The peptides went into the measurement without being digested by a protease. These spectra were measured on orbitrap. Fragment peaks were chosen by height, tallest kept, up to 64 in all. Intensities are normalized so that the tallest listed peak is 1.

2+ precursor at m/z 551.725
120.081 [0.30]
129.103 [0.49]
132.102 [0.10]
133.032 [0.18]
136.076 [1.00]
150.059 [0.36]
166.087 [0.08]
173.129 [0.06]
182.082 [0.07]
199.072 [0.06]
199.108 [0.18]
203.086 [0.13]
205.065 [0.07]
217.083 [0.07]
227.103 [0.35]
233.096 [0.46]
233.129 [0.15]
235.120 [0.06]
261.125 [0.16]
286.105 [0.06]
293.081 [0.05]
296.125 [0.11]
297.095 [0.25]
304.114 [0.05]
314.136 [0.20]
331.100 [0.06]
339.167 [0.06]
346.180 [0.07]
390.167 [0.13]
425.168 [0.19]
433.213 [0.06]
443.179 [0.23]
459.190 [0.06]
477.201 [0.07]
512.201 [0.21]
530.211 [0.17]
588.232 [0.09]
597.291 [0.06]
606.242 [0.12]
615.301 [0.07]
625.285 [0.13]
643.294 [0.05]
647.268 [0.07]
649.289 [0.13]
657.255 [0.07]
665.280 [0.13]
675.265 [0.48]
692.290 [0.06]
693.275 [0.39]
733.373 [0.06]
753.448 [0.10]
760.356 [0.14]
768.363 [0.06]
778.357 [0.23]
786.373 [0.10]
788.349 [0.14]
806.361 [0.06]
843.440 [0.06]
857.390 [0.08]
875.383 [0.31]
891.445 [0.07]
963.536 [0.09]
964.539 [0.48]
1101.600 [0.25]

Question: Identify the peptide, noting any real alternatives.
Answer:
#1 YPESESIM[+15.9949]M: very high

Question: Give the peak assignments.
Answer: 136.08 is immonium Y, 675.27 is b6-H2O, 233.10 is y2-CH4SO, 693.28 is b6, 150.06 is y1, 875.38 is y8-CH4SO, 297.10 is y2, 443.18 is int(PESE), 314.14 is int(PES), 530.21 is int(PESES), 261.13 is b2, 233.13 is a2, 788.35 is b7-H2O, 390.17 is b3, 649.29 is y6-CH4SO, 665.28 is a6, 606.24 is b5, 296.13 is int(PES-H2O), 588.23 is b5-H2O, 477.20 is b4, 346.18 is y3-CH4SO, 806.36 is b7, 459.19 is b4-H2O, 433.21 is y4-CH4SO, 286.11 is int(SES-H2O), 643.29 is int(PESESI), 304.11 is int(SES)

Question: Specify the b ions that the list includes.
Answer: b2, b3, b4, b5, b6 and b7.

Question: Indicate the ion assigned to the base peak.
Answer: The peak at m/z 136.076 is immonium Y: the immonium ion of tyrosine.